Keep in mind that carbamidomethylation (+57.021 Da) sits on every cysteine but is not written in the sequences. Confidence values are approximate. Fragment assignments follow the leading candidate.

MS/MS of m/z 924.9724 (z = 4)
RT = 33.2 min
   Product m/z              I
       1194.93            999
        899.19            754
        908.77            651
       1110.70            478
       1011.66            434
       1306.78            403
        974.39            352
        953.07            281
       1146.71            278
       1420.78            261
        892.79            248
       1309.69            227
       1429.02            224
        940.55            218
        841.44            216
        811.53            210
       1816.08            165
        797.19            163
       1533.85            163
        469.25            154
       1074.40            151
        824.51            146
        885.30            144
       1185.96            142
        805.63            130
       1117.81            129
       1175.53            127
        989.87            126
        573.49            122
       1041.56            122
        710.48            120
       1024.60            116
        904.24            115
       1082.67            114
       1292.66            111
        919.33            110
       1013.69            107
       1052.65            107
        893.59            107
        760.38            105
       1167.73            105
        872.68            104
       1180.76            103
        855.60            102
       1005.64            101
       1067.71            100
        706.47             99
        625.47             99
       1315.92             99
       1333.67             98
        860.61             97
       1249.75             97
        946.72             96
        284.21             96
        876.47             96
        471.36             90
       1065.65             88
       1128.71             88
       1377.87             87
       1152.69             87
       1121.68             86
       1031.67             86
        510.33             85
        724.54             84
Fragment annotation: 284.21 y(2), 471.36 b(5), 625.47 y(5), 706.47 y(6)-H2O, 724.54 y(6), 811.53 y(7), 824.51 b(8)-NH3, 841.44 b(8), 908.77 y(17)++, 940.55 y(8), 953.07 y(27)+++, 974.39 y(18)++, 1011.66 y(9), 1067.71 b(10), 1074.40 y(20)++, 1082.67 b(21)++, 1110.70 y(10), 1117.81 y(21)++, 1194.93 y(23)++, 1249.75 y(24)-H2O++, 1292.66 b(12)-NH3, 1306.78 y(12), 1309.69 b(12), 1315.92 y(25)++, 1420.78 y(13), 1429.02 y(27)++, 1533.85 y(14), 1816.08 y(17)
Match: NGLGEIEQPENQPGSSIMPGKINPVVAESVNQVHK
ID confidence: confident, 99%
Modified residues: none
Calculated mass: 3695.8577 Da
Mass error: +0.7 ppm
Intensity explained: 58%
Cleavages seen: 18 of 34
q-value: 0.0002
Precursor neutral mass: 3695.860 Da
Residues whose order the peaks leave open: N1-E5, I6-Q8, P9-E10, N11-Q12, P13-G14, S16-I17, P19-K21, P24-V25, N31-V33, H34-K35

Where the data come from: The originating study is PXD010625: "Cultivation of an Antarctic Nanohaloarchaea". Recorded for this sample: run type: fraction series; organism: Candidatus Nanohaloarchaeum antarcticus with Halorubrum lacusprofundi (enrichment co-culture); material: cells (whole cell protein extract); extract: SDS-PAGE gel slice, in-gel trypsin digest; fraction: gel slice 52-95 kDa. Cleaved with trypsin. Source instrument: Orbitrap Fusion Lumos. Expect fragment mass errors of up to 0.5 m/z.